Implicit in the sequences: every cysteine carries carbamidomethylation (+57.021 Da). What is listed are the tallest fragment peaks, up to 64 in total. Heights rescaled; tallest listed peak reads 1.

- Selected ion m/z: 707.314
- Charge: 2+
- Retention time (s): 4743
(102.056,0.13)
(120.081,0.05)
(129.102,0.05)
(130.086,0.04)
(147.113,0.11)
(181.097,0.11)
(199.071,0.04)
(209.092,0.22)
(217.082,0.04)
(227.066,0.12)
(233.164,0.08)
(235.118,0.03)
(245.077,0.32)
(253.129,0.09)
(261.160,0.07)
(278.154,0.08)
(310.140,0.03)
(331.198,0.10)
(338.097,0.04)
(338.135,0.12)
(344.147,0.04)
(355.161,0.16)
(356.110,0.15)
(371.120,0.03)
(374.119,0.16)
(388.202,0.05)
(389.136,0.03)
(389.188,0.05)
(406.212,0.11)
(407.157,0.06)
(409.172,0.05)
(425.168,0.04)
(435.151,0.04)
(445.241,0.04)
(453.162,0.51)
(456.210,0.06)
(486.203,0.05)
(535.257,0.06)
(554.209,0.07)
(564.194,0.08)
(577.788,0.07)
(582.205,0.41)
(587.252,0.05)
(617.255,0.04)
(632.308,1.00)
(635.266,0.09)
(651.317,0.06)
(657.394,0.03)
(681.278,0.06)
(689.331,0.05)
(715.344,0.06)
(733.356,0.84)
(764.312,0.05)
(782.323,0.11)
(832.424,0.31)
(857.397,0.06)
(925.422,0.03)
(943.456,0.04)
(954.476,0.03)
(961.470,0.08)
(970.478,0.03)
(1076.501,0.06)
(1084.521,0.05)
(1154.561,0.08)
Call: (-17.03)-QPEDEVTPEQMK
Confidence: 99%
Calculated monoisotopic mass: 1412.6130 Da | Bond coverage: 10 of 11 | Protein match: U3 small nucleolar RNA-associated protein 11 (UTP11, E1BU24) | Position in protein: 84-95 | Organism: Gallus gallus | Order not shown by the fragments: Q1-P2
Annotated peaks: {"immonium E": 102.056, "y1-H2O": 129.102, "y1-NH3": 130.086, "y1": 147.113, "a2": 181.097, "b2": 209.092, "internal-ED-CO": 217.082, "internal-ED-H2O": 227.066, "internal-ED": 245.077, "y2": 278.154, "a3": 310.140, "b3": 338.135, "internal-DEV": 344.147, "internal-PEQ": 355.161, "internal-EDE-H2O": 356.110, "internal-EDE": 374.119, "y3-H2O": 388.202, "y3-NH3": 389.188, "y3": 406.212, "a4": 425.168, "b4-H2O": 435.151, "b4": 453.162, "internal-TPEQ": 456.210, "internal-PEQM": 486.203, "y4": 535.257, "a5": 554.209, "b5-H2O": 564.194, "b5": 582.205, "y5": 632.308, "b6": 681.278, "y6-H2O": 715.344, "y6": 733.356, "b7-H2O": 764.312, "b7": 782.323, "y7": 832.424, "y8-H2O": 943.456, "y8": 961.470, "y9": 1076.501}
Another precursor seems to contribute: LFAECHVINPSK (2+), giving b2 261.160, y3 331.198, y4 445.241, y6 657.394, b7 857.397, b8 970.478, b9 1084.521, y10 1154.561

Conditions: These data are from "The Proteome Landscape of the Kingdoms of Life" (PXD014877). Recorded for this sample: organism: Gallus gallus; fraction: high-pH fraction 7. Enzyme used for proteolysis: trypsin. The instrument was Q Exactive, and the fragmentation method was HCD.